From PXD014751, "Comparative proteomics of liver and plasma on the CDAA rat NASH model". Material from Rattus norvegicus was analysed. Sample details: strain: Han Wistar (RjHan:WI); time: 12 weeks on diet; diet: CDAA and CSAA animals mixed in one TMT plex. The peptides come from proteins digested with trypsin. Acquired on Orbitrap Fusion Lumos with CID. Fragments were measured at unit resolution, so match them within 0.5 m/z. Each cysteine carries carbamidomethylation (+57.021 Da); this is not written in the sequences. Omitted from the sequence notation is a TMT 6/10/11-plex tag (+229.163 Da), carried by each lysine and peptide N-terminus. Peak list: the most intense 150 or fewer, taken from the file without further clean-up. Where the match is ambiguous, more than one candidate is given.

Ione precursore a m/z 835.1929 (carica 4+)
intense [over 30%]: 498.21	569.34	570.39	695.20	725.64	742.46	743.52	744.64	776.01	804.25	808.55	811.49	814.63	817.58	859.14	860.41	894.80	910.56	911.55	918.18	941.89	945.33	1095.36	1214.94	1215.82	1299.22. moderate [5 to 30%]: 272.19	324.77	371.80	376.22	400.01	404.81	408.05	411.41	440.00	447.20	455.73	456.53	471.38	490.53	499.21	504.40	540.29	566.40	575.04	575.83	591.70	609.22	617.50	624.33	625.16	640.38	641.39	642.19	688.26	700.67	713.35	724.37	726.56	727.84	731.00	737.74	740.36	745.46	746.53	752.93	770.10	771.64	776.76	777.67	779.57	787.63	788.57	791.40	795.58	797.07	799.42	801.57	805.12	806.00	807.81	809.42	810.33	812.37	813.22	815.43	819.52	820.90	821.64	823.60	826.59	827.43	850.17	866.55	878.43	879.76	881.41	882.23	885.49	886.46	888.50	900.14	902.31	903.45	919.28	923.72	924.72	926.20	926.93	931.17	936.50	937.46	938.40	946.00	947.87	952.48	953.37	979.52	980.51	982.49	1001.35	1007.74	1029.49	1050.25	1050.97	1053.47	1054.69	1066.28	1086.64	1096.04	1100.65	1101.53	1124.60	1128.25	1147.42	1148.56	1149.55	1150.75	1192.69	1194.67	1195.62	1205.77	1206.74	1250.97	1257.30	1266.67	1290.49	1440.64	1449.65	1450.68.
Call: AVAVATPAPAAPAAVSAAATPSAQEEPAAAPEPR
Reliability: fairly confident
Lower-ranked matches: none close
PTMs: only the fixed ones
Calculated monoisotopic mass: 3336.7517 Da
Matched intensity: 38%
From protein: Serine and arginine repetitive matrix 1 (Srrm1, F7FND9)
Position in protein: 853-886
Taxon: Rattus norvegicus
Precursor neutral mass: 3336.742 Da
Stretches of unproven order: A1-A3, V4-A5, P7-A8, P12-V15, S16-A17, P21-A23, Q24-E25, P27-A28, P31-E32, P33-R34
Assignments:
  272.19 y2
  471.38 b3
  498.21 y4
  569.34 y5
  640.38 y6
  641.39 b5
  725.64 y14++
  742.46 b6
  743.52 b6 13C
  776.01 y15++
  791.40 y8-NH3
  808.55 y8
  809.42 y8 13C
  811.49 y16++ or a7
  814.63 b17-H2O++
  823.60 b17++
  850.17 b18-H2O++
  859.14 b18++
  894.80 b19++
  910.56 b8
  926.20 y19++
  937.46 y9
  938.40 y9 13C
  945.33 b20++
  1007.74 b9
  1095.36 y23++
  1194.67 y11
  1214.94 y26++
  1449.65 y14
  1450.68 y14 13C